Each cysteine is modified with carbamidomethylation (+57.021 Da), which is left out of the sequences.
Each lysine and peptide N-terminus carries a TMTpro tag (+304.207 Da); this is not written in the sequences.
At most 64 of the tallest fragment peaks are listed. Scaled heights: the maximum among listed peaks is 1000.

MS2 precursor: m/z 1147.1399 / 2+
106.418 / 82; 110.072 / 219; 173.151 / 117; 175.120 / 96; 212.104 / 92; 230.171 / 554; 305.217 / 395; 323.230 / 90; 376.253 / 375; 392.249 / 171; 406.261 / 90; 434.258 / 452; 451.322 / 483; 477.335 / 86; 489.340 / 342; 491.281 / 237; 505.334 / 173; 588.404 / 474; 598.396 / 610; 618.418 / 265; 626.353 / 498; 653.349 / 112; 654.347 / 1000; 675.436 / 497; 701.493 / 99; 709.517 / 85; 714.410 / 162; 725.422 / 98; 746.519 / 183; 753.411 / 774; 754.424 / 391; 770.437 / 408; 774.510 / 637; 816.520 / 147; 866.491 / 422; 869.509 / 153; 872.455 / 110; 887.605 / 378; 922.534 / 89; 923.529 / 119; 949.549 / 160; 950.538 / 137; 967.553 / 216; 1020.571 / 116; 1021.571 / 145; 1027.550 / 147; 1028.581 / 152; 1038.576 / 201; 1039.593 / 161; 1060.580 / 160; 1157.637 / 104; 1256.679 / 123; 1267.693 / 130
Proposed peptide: EGYVLTAVEGTVGDFK
Confidence: almost certain
Could also be: n/a
Mods: only the fixed ones | Calculated monoisotopic mass: 2292.2499 Da | Error: +6.7 ppm | Share of listed intensity explained: 47% | Backbone bonds with an ion: 11 of 15 | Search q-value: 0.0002 | Taxon: Mus musculus | Neutral mass: 2292.265 Da
Identified fragments: 305.217 intact tag | 406.261 a1+ | 434.258 b1+ | 451.322 y1+ | 491.281 b2+ | 598.396 y2+ | 626.353 a3+ | 654.347 b3+ | 725.422 a4+ | 753.411 b4+ | 770.437 y4+ | 866.491 b5+ | 869.509 y5+ | 949.549 b6-H2O+ | 967.553 b6+ | 1020.571 b7-H2O+ | 1021.571 b7-H2O+ iso1 | 1038.576 b7+

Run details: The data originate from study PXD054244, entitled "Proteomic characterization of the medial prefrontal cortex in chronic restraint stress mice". Origin (species): Mus musculus. Experimental condition: material: medial prefrontal cortex. The proteins underwent trypsin digestion. Tandem mass spectra were obtained on Orbitrap Fusion Lumos.